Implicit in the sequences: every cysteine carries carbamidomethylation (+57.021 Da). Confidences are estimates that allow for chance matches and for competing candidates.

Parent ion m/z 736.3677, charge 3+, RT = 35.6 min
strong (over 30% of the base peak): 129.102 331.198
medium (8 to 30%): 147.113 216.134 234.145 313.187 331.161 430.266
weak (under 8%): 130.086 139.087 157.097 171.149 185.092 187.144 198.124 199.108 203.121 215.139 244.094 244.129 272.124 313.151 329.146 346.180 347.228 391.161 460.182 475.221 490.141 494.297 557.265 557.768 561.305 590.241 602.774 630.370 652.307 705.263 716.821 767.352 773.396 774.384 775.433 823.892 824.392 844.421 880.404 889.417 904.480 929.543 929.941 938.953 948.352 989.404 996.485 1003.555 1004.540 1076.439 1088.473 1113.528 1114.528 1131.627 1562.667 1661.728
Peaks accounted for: 129.102 [y1-H2O], 130.086 [y1-NH3], 147.113 [y1], 157.097 [y3-H2O++], 185.092 [internal-PS], 187.144 [internal-TL-CO], 198.124 [b2-H2O], 199.108 [b2-NH3], 215.139 [internal-TL], 216.134 [b2], 234.145 [y2], 244.094 [internal-DQ], 244.129 [internal-KN(+0.98)], 313.151 [b3-H2O], 313.187 [y3-H2O], 331.161 [b3], 331.198 [y3], 346.180 [internal-TLM], 430.266 [y4], 475.221 [b5], 561.305 [y5], 590.241 [b6], 602.774 [b11++], 630.370 [y11++], 652.307 [b12++], 705.263 [b7], 716.821 [b13++], 767.352 [b14++], 775.433 [y7], 823.892 [b15++], 824.392 [b15++ 13C], 880.404 [b16-H2O++], 889.417 [b16++], 904.480 [y8], 929.941 [b17-H2O++], 938.953 [b17++], 948.352 [b9], 996.485 [y18++], 1003.555 [y9], 1076.439 [b10]
Proposed sequence: SKN(+0.98)GSDDQDKKVETLMVPSK - secure
Mods: deamidation on N3
Calculated mass: 2206.0787 Da
Precursor error: +1.2 ppm
Explained intensity: 82%
Bonds covered: 16 of 19
From protein: Kinectin (KTN1, Q86UP2)
Residues: 170-189
Neutral mass: 2206.081 Da
Stretches of unproven order: S1-K2, G4-S5, Q8-D9

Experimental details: Organism: Homo sapiens. Conditions of this sample: clinical group: histologically normal; time: adult; material: testis; extract: basic reversed-phase peptide fractionation; method: basic reversed-phase fractionation, LTQ Orbitrap Elite; fraction: 23. Cleavage enzyme: trypsin. Method used for fragmentation: HCD.